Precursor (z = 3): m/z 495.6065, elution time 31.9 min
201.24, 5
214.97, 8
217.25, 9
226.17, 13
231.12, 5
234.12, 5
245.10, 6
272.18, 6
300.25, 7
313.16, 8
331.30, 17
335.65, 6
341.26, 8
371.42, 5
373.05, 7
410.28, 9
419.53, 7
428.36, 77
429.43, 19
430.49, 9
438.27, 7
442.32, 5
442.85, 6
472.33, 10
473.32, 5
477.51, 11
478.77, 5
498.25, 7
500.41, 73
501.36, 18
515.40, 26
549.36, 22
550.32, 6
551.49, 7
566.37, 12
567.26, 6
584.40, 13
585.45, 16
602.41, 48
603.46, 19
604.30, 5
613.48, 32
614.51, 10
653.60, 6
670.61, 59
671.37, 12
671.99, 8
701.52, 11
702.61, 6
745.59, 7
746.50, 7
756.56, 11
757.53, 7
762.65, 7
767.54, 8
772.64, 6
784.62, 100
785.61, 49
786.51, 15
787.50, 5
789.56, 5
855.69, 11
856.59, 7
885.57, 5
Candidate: RITELGNVSSPPSK - 99%
Modified residues: none | Precursor error: -1.2 ppm | Backbone bonds with an ion: 8 of 13 | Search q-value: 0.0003
Identified fragments:
201.24, 5 (unknown)
214.97, 8 (y4^2)
217.25, 9 (y2-17)
226.17, 13 (unknown)
231.12, 5 (unknown)
234.12, 5 (unknown)
245.10, 6 (unknown)
272.18, 6 (unknown)
300.25, 7 (unknown)
313.16, 8 (unknown)
331.30, 17 (y3)
335.65, 6 (unknown)
341.26, 8 (unknown)
371.42, 5 (b3)
373.05, 7 (unknown)
410.28, 9 (y4-18)
419.53, 7 (unknown)
428.36, 77 (y4)
429.43, 19 (y4 isotope)
430.49, 9 (unknown)
438.27, 7 (unknown)
442.32, 5 (b8^2)
442.85, 6 (unknown)
472.33, 10 (unknown)
473.32, 5 (unknown)
477.51, 11 (unknown)
478.77, 5 (unknown)
498.25, 7 (unknown)
500.41, 73 (b4)
501.36, 18 (b4 isotope)
515.40, 26 (y5)
549.36, 22 (unknown)
550.32, 6 (unknown)
551.49, 7 (unknown)
566.37, 12 (unknown)
567.26, 6 (unknown)
584.40, 13 (y6-18)
585.45, 16 (y6-17 or a5)
602.41, 48 (y6)
603.46, 19 (y6 isotope)
604.30, 5 (unknown)
613.48, 32 (b5)
614.51, 10 (b5 isotope)
653.60, 6 (unknown)
670.61, 59 (unknown)
671.37, 12 (unknown)
671.99, 8 (unknown)
701.52, 11 (y7)
702.61, 6 (y7 isotope)
745.59, 7 (unknown)
746.50, 7 (unknown)
756.56, 11 (unknown)
757.53, 7 (unknown)
762.65, 7 (unknown)
767.54, 8 (b7-17)
772.64, 6 (unknown)
784.62, 100 (b7)
785.61, 49 (b7 isotope)
786.51, 15 (unknown)
787.50, 5 (unknown)
789.56, 5 (unknown)
855.69, 11 (unknown)
856.59, 7 (unknown)
885.57, 5 (unknown)

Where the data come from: Source species: Arabidopsis thaliana. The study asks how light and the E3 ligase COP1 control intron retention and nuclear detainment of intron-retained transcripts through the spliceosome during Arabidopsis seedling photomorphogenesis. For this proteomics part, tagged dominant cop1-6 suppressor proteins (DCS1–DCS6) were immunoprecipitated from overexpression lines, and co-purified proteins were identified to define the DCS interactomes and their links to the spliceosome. Recorded for this sample: genotype: DCS4 overexpression (Flag tag); treatment: immunoprecipitation bait DCS4 (Flag tag). Protease for the digest: trypsin. Fragmentation was carried out by HCD, with Orbitrap Fusion as the instrument. The fragment scans are low resolution (about ±0.5 m/z).